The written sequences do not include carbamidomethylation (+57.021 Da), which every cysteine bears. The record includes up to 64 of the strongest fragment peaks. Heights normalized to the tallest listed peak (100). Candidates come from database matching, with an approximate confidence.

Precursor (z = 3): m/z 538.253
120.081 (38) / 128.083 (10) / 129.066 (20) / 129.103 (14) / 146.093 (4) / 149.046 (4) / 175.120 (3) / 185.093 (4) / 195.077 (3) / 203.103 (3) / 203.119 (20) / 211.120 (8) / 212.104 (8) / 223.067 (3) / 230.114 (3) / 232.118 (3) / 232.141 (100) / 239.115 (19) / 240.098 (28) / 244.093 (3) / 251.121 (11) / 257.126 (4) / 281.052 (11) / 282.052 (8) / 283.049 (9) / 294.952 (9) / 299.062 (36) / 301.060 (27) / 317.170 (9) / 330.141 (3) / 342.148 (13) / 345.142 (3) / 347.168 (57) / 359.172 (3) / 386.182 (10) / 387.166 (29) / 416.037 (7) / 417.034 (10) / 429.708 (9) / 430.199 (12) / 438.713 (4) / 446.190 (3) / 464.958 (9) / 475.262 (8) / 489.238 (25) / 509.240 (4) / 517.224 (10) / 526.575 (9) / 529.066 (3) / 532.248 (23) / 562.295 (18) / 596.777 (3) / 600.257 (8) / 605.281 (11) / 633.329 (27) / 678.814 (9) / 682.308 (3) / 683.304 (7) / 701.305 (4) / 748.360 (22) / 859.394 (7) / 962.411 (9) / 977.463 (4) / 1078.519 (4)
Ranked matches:
- QQFMTTQDASKDGR, probability 99%
Modifications: none; Elemental formula: C65H105N21O25S; Calculated mass: 1611.7311 Da; Bond coverage: 12 of 13; Source protein: Secretagogin (SCGN, O76038); Precursor neutral mass: 1611.737 Da; Residues whose order the peaks leave open: none
Assignments: 175.120 [y1]; 232.141 [y2]; 347.168 [y3]; 475.262 [y4]; 562.295 [y5]; 633.329 [y6]; 317.170 [y6++]; 748.360 [y7]; 438.713 [y8++]; 977.463 [y9]; 489.238 [y9++]; 1078.519 [y10]; 605.281 [y11++]; 678.814 [y12++]; 257.126 [b2]; 330.141 [y3-NH3]; 859.394 [y8-NH3]; 429.708 [y8-H2O++]; 430.199 [y8-NH3++]; 239.115 [b2-H2O]; 240.098 [b2-NH3]; 386.182 [b3-H2O]; 387.166 [b3-NH3]; 517.224 [b4-H2O]; 962.411 [b8-H2O]; 682.308 [b12-H2O++]; 532.248 [prec-H2O+++]; 185.093 [internal TT-H2O]; 203.103 [internal TT]; 212.104 [internal TQ-H2O]; 230.114 [internal TQ]; 244.093 [internal QD]; 345.142 [internal TQD]; 446.190 [internal TTQD]; 120.081 [Imm-F]

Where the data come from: The specimen is from Homo sapiens. Protein digestion was performed with trypsin. Fragmentation type: HCD.